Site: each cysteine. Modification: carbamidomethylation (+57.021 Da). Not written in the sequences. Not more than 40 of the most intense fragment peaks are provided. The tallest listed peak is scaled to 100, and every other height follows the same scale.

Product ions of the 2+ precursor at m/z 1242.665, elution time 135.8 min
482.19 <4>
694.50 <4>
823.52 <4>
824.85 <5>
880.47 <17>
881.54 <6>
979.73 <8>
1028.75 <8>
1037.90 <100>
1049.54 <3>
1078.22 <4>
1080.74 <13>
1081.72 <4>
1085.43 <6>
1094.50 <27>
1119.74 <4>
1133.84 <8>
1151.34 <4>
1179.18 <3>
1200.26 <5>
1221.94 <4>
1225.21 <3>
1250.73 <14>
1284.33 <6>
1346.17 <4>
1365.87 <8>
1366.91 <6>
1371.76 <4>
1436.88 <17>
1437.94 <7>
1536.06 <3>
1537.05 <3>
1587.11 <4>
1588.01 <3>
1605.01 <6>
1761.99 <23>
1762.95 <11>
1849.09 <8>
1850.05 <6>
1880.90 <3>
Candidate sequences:
1. IAILPQSPEVADGLTVGELVSYGR (99%)
Mods: none
Formula: C111H182N28O36
Theoretical neutral mass: 2483.3272 Da
Intensity explained: 80%
Bond coverage: 13 of 23
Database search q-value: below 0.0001
Source protein: Ferrichrome transport ATP-binding protein fhuA (fhuA, A0A0H3KBC1)
Organism: Staphylococcus aureus
Neutral mass: 2483.315 Da
Residues the ladder does not order: I1-I3, P5-Q6, P8-E9, G13-L14, L19-R24
Peak assignments: 1037.90: y20²⁺, 1094.50: y21²⁺, 1761.99: y17, 1436.88: y14, 880.47: y8, 1250.73: y12, 1080.74: y10, 1762.95: y17 13C, 979.73: y9, 1849.09: y18, 1028.75: y20-H2O²⁺, 1365.87: y13, 1437.94: y14 13C, 1366.91: y13 13C, 1605.01: b16, 1850.05: y18 13C, 1081.72: y10 13C, 1587.11: b16-H2O, 694.50: y6, 1119.74: b11, 823.52: y7, 1536.06: y15, 1537.05: y15 13C

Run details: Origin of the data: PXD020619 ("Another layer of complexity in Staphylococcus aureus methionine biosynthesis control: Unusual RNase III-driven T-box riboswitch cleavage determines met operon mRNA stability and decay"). Sample species: Staphylococcus aureus subsp. aureus str. Newman. Peptides were generated by digestion with trypsin. MS2 fragmentation method: CID. Low-resolution MS/MS; allow 0.5 m/z on fragment masses.